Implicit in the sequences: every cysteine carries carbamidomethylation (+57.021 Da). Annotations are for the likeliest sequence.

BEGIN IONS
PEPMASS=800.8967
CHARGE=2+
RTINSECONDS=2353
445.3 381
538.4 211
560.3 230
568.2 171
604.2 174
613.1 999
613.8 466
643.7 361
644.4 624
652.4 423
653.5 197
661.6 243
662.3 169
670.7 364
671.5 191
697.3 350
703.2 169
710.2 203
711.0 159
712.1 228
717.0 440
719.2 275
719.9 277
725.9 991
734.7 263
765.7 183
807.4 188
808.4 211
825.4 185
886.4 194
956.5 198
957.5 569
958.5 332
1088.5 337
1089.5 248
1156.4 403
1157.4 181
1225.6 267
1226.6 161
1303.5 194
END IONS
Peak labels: 445.3 (y3+ +FFK[+4.0251]) | 560.3 (y4+ +D) | 697.3 (y5+ +H) | 825.4 (y6+ +Q) | 957.5 (y7+ +K[+4.0251]) | 1088.5 (y8+ +M) | 1225.6 (y9+ +H) | 613.8 (y9++) | 670.7 (y10++ +D) | 719.9 (y11++ +P) | 644.4 (b5+) | 1156.4 (b9+) | 1303.5 (b10+ +F) | 652.4 (b10++) | 725.9 (b11++ +F) | 807.4 (y6-H2O+) | 808.4 (y6-NH3+) | 886.4 (b7-H2O+) | 958.5 (y7+ M+1) | 1089.5 (y8+ M+1) | 1157.4 (b9+ M+1) | 1226.6 (y9+ M+1)
Putative peptide: YPDHMK[+4.0251]QHDFFK[+4.0251]
Confidence: 0.99
Runners-up: n/a
PTMs: a SILAC label on K6 and a SILAC label on K12; Precursor mass error: +2.8 ppm; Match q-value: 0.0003; Source protein: Green fluorescent protein (GFP, P42212); Observed mass: 1599.779 Da; Residues whose order the peaks leave open: none

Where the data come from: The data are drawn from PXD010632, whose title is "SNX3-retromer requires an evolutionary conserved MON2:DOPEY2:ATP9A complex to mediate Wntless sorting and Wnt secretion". Sample source (organism): Homo sapiens. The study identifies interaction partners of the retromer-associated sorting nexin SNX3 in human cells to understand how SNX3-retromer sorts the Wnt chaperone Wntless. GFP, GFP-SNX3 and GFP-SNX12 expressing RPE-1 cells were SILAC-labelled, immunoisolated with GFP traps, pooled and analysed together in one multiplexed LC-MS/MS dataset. Conditions of this sample: strain: RPE-1; material: cell lysate; extract: GFP nanotrap immunoprecipitation; silac channels: GFP (light), GFP-SNX3 (medium), GFP-SNX12 (heavy). Proteins were subjected to digestion with trypsin. Acquisition details: instrument LTQ Orbitrap Velos, fragmentation CID. Fragment tolerance: 0.5 m/z.